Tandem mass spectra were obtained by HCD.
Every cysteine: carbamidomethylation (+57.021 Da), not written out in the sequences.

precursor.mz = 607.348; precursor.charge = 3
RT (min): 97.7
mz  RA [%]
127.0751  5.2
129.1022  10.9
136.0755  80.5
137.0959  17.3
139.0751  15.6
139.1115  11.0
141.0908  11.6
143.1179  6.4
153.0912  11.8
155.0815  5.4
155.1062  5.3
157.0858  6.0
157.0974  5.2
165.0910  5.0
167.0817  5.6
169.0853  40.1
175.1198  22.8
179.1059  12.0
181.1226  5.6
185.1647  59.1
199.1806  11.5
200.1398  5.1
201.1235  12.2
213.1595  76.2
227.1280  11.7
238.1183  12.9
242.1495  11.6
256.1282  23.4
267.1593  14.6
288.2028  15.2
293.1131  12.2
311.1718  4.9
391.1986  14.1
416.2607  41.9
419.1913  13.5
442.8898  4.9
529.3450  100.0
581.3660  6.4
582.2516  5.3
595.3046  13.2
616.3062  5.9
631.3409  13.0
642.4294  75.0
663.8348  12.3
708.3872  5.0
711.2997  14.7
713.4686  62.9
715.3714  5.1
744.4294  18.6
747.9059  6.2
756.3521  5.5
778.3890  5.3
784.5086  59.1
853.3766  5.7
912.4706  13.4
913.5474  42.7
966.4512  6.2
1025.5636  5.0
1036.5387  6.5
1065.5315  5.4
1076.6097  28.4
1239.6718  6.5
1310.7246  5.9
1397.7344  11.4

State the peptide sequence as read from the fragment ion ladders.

The neutral mass is 1819.022 Da for the 3+ precursor at m/z 607.348.

y-ion ladder, read starting at the C-terminus, from H2O plus a proton (19.018):
y1 175.1198: +156.1020 = R
y2 288.2028: +113.0830 = L/I
y3 416.2607: +128.0579 = Q
y4 529.3450: +113.0843 = L/I
y5 642.4294: +113.0844 = L/I
y6 713.4686: +71.0392 = A
y7 784.5086: +71.0400 = A
y8 913.5474: +129.0388 = E
y9 1076.6097: +163.0623 = Y
y10 1239.6718: +163.0621 = Y
y11 1310.7246: +71.0528 = A
MH+ - last y ion: 509.30 = a stretch of undetermined residues

The b series goes from the N-terminus, and its starting value is a proton (1.007):
b2 213.1595: +212.1522 = possibly L/I + V
b ion 581.3660: +368.2065 = a stretch of undetermined residues
b ion 744.4294: +163.0634 = Y
b ion 1036.5387: +292.1093 = possibly E + Y

The complement of y 1310.7246 lies 297.15 from b 213.1595: a stretch of undetermined residues

Sequence with mass gaps: [gap 212.1522][gap 297.15]AYYEAALLQLR. Each L may be isoleucine.

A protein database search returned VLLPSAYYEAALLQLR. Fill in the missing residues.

The gap of 212.1522 is VL, calculated 212.152.
The gap of 297.15 is LPS, calculated 297.169.
Calculated mass 1819.024 Da; observed 1819.022 Da.

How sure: 99%
Annotated peaks: {"175.1198": "y(1)", "288.2028": "y(2)", "416.2607": "y(3)", "529.3450": "y(4)", "642.4294": "y(5)", "713.4686": "y(6)", "784.5086": "y(7)", "913.5474": "y(8)", "1076.6097": "y(9)", "1239.6718": "y(10)", "1310.7246": "y(11)", "1397.7344": "y(12)", "747.9059": "y(13)++", "213.1595": "b(2)", "581.3660": "b(6)", "744.4294": "b(7)", "1036.5387": "b(9)", "185.1647": "a(2)", "238.1183": "internal PSA-H2O", "242.1495": "internal LQ", "256.1282": "internal PSA", "293.1131": "internal YE", "419.1913": "internal PSAY", "711.2997": "internal PSAYYE", "136.0755": "Imm-Y"}